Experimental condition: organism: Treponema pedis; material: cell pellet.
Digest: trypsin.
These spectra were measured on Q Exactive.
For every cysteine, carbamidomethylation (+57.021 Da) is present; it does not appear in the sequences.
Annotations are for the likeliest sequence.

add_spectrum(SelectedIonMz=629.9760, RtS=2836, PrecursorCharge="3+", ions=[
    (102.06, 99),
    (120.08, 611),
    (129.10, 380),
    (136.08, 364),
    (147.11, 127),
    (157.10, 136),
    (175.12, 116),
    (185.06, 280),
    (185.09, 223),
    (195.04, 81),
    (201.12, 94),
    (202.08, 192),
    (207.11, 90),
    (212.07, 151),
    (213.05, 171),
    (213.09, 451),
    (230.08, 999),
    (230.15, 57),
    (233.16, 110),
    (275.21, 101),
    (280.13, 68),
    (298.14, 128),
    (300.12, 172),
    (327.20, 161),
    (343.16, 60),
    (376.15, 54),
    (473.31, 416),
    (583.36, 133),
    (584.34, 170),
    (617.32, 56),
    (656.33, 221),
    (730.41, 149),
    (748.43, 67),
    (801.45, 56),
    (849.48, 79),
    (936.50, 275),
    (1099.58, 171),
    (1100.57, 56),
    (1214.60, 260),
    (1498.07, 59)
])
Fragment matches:
  147.11 y1 +K
  275.21 y2 +K
  473.31 y4 +PT
  748.43 y6 +FQ
  849.48 y7 +T
  936.50 y8 +S
  1099.58 y9 +Y
  1214.60 y10 +D
  656.33 y11++ +P
  230.08 b2 +DN
  343.16 b3 +L
  129.10 y1-H2O
  583.36 y5-H2O
  584.34 y5-NH3
  212.07 b2-H2O
  213.05 b2-NH3
  202.08 a2
  157.10 internal SP-CO
  185.09 internal SP
  213.09 internal PD
  230.15 internal TK
  300.12 internal SPD
  327.20 internal PTK
  376.15 internal PDY
  120.08 imm F
  136.08 imm Y
Match: DNLFSPDYSTFQPTKK
Probability: 0.99
Formula: C86H126N20O28 | Monoisotopic mass: 1886.9050 Da | Matched intensity: 81% | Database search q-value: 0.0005 | Source protein: Diaminopimelate aminotransferase (TPE_0035, S5ZX09) | Position in protein: 251-266 | Order taken from the database: D1-N2, F4-S5, F11-Q12, P13-T14